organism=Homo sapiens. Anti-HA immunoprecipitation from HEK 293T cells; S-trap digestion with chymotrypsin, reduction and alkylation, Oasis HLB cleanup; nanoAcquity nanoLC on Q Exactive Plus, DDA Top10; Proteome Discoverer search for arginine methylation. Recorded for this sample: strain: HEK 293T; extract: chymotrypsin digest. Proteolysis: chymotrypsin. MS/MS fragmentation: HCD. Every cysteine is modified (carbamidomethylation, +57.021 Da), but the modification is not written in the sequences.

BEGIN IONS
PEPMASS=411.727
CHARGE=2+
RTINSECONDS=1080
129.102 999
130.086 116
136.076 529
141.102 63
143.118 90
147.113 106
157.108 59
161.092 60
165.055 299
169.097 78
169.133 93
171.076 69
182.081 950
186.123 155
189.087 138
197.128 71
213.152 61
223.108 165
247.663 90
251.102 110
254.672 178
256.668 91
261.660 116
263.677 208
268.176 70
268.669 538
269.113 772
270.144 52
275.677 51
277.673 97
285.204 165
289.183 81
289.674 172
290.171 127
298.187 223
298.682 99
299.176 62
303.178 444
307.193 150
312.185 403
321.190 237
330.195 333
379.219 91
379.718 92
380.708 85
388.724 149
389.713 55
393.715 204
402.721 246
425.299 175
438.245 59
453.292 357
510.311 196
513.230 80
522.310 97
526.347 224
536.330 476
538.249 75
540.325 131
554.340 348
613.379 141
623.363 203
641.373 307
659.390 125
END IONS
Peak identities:
  182.081 y1 +Y
  269.113 y2 +S
  538.249 y5 +PAT
  285.204 b2 +RK
  453.292 b4 +PA
  554.340 b5 +T
  277.673 b5 2+
  641.373 b6 +S
  321.190 b6 2+
  251.102 y2-H2O
  268.176 b2-NH3
  536.330 b5-H2O
  268.669 b5-H2O 2+
  623.363 b6-H2O
  312.185 b6-H2O 2+
  425.299 a4
  526.347 a5
  613.379 a6
  402.721 parent-H2O 2+
  141.102 int PA-CO
  161.092 int TS-CO
  169.097 int PA
  171.076 int TS-H2O
  189.087 int TS
  270.144 int PAT
  136.076 Y immonium
Candidate: RKPATSY
ID confidence: 95%
Alternative assignments: none in contention
Modifications: none; Chemical formula: C36H59N11O11; Theoretical neutral mass: 821.4396 Da; Bond coverage: 4 of 6; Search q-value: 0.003; Protein match: Large ribosomal subunit protein eL28 (RPL28, P46779); Location: 71-77; Organism: Homo sapiens